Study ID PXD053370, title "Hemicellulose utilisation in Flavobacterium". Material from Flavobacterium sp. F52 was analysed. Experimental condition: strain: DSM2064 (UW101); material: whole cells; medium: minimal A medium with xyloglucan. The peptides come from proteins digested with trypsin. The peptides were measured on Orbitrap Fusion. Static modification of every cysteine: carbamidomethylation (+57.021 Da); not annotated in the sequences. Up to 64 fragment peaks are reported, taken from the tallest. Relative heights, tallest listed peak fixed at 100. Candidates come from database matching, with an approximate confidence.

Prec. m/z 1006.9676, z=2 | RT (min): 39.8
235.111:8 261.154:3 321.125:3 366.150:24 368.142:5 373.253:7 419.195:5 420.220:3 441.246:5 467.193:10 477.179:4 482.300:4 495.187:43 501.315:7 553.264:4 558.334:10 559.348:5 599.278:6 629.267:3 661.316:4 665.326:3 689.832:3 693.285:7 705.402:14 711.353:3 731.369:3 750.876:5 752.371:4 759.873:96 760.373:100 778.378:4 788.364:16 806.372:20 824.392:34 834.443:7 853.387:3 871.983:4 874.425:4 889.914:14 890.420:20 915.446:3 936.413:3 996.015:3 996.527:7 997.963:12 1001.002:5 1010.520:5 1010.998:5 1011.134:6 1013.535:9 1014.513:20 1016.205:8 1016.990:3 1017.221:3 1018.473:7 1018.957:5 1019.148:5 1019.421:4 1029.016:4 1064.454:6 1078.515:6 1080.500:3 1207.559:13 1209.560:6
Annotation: y3 (373.25); y4 (501.32); y5 (558.33); y6 (705.40); y7 (834.44); y9 (1078.52); y10 (1207.56); y12^2 (711.35); y13^2 (759.87); y14^2 (824.39); y15^2 (889.91); b2 (235.11); b3 (366.15); b4 (495.19); b6 (693.29); b7 (806.37); b9 (1064.45); y13-H2O^2 (750.88); b4-H2O (477.18); b7-H2O (788.36); a4 (467.19); a7 (778.38); precursor-H2O^2 (997.96); y13^2+i (760.37); y15^2+i (890.42)
Candidates, best first:
#1 SFMEPTIEEDEFGQVVR - confident
Calculated mass: 2011.9197 Da
Mass error: +0.5 ppm
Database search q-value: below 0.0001
Neutral mass: 2011.921 Da
Order not shown by the fragments: S1-F2, V15-R17